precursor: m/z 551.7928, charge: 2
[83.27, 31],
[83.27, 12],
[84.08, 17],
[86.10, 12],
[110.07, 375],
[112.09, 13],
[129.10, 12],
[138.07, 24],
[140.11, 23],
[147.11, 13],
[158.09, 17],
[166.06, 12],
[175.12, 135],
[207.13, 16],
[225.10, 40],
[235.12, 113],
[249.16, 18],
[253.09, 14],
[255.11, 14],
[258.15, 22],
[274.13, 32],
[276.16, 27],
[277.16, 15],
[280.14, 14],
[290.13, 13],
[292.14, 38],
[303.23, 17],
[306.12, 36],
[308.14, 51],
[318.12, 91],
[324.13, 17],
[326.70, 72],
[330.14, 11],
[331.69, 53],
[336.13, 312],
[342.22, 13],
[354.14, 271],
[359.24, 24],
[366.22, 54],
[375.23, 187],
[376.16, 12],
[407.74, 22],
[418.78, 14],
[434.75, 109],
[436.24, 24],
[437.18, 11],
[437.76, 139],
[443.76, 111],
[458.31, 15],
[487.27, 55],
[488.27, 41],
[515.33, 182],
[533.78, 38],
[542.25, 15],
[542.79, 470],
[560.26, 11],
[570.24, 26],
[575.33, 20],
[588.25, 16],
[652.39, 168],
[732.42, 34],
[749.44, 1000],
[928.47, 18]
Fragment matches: 110.07 = imm. H; 112.09 = imm. R-17; 158.09 = y1-17; 175.12 = y1; 207.13 = internal-HP-28; 225.10 = internal-SH; 235.12 = internal-HP; 292.14 = internal-PHG; 326.70 = y5(2+); 336.13 = b3-18; 342.22 = y2-17; 354.14 = b3; 359.24 = y2; 375.23 = y6(2+); 443.76 = y7(2+); 458.31 = y3; 487.27 = y8(2+); 515.33 = y4; 542.79 = parent-18(2+); 560.26 = a5; 570.24 = b5-18; 575.33 = internal-PHGVK(+56.03); 588.25 = b5; 652.39 = y5; 732.42 = y6-17; 749.44 = y6; 928.47 = b8
Putative peptide: ESHPHGVK(+56.03)R (confidence 90%)
Formula: C47H75N17O14 | Theoretical neutral mass: 1101.5679 Da | Matched intensity: 78% | Bonds covered: 8 of 8 | Source protein: Small acidic protein (SMAP, O00193) | Organism: Homo sapiens | Observed mass: 1101.571 Da | Stretches of unproven order: none

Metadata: Sample source (organism): Homo sapiens. Sample details: strain: U2OS; material: cells (histone gel bands from total extract). Digestion: trypsin. The instrument in this experiment was Q Exactive HF; ions were fragmented by HCD.